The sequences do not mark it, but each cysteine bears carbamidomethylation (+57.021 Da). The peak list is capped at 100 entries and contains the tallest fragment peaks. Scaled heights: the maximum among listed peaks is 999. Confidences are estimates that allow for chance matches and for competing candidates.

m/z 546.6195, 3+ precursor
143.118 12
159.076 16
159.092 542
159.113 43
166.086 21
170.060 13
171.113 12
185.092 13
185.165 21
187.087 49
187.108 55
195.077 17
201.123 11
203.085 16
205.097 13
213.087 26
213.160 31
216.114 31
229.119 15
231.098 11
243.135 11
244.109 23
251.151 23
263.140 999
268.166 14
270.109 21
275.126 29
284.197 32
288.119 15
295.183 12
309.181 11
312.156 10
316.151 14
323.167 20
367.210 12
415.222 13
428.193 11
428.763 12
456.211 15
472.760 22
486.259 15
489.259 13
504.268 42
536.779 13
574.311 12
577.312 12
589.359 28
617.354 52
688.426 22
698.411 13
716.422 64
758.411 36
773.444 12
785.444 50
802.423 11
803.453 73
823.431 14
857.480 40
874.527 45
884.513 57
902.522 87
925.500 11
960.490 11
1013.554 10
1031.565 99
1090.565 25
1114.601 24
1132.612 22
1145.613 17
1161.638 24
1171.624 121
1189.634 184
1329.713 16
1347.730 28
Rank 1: KTHHLVSVETGWPF
Assignment confidence: 99%
Chemical formula: C77H112N20O20 | Cleavages seen: 11 of 13 | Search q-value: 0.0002 | Taxon: Caenorhabditis elegans | Residues the ladder does not order: K1-H3
Annotation: 159.076 internal TG, 159.092 Imm-W, 159.113 internal VS-CO, 166.086 y1, 185.165 internal LV-CO, 187.108 internal VS, 201.123 internal VE-CO, 213.087 internal ET-H2O, 213.160 internal LV, 216.114 internal GW-CO, 229.119 internal VE, 231.098 internal ET, 244.109 internal GW, 251.151 internal HL, 263.140 y2, 270.109 internal ETG-H2O, 275.126 internal HH, 288.119 internal ETG, 309.181 b5++, 316.151 internal SVE, 367.210 b3, 415.222 internal VSVE, 486.259 b4-H2O, 489.259 internal THHL, 504.268 b4, 589.359 a5, 617.354 b5, 688.426 a6, 698.411 b6-H2O, 716.422 b6, 785.444 b7-H2O, 803.453 b7, 874.527 a8, 884.513 b8-H2O, 902.522 b8, 1013.554 b9-H2O, 1031.565 b9, 1114.601 b10-H2O, 1132.612 b10, 1161.638 a11, 1171.624 b11-H2O, 1189.634 b11

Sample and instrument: The sample was sourced from Caenorhabditis elegans. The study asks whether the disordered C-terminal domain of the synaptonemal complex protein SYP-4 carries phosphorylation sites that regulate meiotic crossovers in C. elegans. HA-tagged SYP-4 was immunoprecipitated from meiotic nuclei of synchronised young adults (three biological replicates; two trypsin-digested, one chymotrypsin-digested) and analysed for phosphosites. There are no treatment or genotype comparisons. Meiotic nuclei isolated from young adults; anti-HA immunoprecipitation of SYP-4::HA, SDS-PAGE, in-gel trypsin or chymotrypsin digestion; nanoLC C18 (HSS T3) coupled to Orbitrap Fusion Lumos, positive mode, data-dependent MS/MS; Mascot search with phospho (STY). Recorded for this sample: strain: syp-4::ha(ie29); gfp::cosa-1(meIs8); genotype: HA-tagged SYP-4, GFP-tagged COSA-1; material: meiotic nuclei from germline; time: young adult (48 hours after L1); medium: peptone-enriched nematode growth medium with E. coli OP50; treatment: bait: anti-HA antibody (SYP-4::HA); extract: anti-HA immunoprecipitation, in-gel digestion. The digesting enzyme was chymotrypsin.